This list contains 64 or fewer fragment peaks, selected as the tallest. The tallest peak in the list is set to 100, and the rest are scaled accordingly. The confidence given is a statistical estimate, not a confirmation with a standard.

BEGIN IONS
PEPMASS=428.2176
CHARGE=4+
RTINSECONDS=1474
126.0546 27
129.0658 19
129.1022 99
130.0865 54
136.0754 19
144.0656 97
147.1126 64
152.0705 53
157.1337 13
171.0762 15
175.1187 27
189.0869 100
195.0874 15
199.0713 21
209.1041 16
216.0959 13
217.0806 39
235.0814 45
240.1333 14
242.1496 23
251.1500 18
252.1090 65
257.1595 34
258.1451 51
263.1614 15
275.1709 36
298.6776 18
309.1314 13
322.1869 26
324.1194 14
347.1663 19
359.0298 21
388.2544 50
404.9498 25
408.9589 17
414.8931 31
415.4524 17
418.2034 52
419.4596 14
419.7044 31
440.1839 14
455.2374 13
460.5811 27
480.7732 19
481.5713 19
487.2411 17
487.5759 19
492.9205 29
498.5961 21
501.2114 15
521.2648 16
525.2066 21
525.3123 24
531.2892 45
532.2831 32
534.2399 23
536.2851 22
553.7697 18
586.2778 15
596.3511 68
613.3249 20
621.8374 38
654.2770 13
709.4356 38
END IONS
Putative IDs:
1. DTNHGPQNHLAHLQK, very strong
Theoretical neutral mass: 1708.8394 Da; Precursor mass error: +1.1 ppm; Bonds covered: 12 of 14; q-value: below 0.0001; Source protein: 10-formyltetrahydrofolate dehydrogenase (ALDH1L1, E1BMG9); Location: 743-757; Residues whose order the peaks leave open: P6-Q7, N8-H9
Peak labels:
- y1, 147.11
- y2, 275.17
- y3, 388.25
- y4, 525.31
- y4^2, 263.16
- y5, 596.35
- y5^2, 298.68
- y6, 709.44
- y8^2, 480.77
- y11^2, 621.84
- y11^3, 414.89
- y12^3, 460.58
- y13^3, 498.60
- y14^3, 532.28
- b2, 217.08
- b5, 525.21
- b9^2, 501.21
- y1-H2O, 129.10
- y1-NH3, 130.09
- y2-H2O, 257.16
- y2-NH3, 258.15
- y9-NH3^2, 536.29
- y11-NH3^2, 613.32
- b2-H2O, 199.07
- a2, 189.09
- int. HG, 195.09
- int. AH, 209.10
- int. TN, 216.10
- int. LQ, 242.15
- int. HL, 251.15
- int. NH, 252.11
- int. NHG, 309.13
- int. HLA, 322.19

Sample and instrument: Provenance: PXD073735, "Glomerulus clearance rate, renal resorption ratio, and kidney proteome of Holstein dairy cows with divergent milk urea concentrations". Derived from Bos taurus. Sample conditions: strain: German Holstein; material: kidney cortex and medulla; medium: total mixed ration, 15% crude protein. Proteins were cut into peptides with trypsin. Instrument of acquisition: Q Exactive HF.